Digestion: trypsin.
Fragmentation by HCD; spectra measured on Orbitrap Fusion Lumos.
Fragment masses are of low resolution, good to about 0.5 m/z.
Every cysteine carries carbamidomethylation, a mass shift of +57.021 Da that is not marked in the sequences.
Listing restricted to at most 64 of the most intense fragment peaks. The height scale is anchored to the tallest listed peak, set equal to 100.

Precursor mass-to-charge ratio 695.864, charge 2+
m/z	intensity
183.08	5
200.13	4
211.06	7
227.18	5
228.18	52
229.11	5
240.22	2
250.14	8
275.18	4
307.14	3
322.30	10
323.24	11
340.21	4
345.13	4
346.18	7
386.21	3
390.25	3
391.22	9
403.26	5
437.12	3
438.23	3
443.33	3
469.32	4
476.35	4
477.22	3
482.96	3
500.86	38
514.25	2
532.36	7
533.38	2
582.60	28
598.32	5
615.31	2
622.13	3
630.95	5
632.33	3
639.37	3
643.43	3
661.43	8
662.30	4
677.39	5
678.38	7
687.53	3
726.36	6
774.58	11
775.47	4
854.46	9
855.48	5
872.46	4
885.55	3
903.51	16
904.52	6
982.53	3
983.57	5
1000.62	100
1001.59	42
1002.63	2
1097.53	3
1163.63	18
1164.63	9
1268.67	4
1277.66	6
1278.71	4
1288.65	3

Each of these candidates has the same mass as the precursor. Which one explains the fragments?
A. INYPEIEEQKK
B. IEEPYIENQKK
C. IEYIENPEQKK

Pick A, INYPEIEEQKK. Looking at matched b and y ions, we get 14 for A, 7 for B and 7 for C.

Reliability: near certain, 99%
Matched peaks: 275.18 = y2, 403.26 = y3, 532.36 = y4, 661.43 = y5, 774.58 = y6, 903.51 = y7, 1000.62 = y8, 500.86 = y8++, 1163.63 = y9, 582.60 = y9++, 1277.66 = y10, 639.37 = y10++, 228.18 = b2, 391.22 = b3, 386.21 = y3-NH3, 514.25 = y4-H2O, 643.43 = y5-H2O, 322.30 = y5-H2O++, 885.55 = y7-H2O, 982.53 = y8-H2O, 983.57 = y8-NH3, 211.06 = b2-NH3, 200.13 = a2, 533.38 = y4 iso1, 662.30 = y5 iso1, 775.47 = y6 iso1, 904.52 = y7 iso1, 1001.59 = y8 iso1, 1164.63 = y9 iso1, 1278.71 = y10 iso1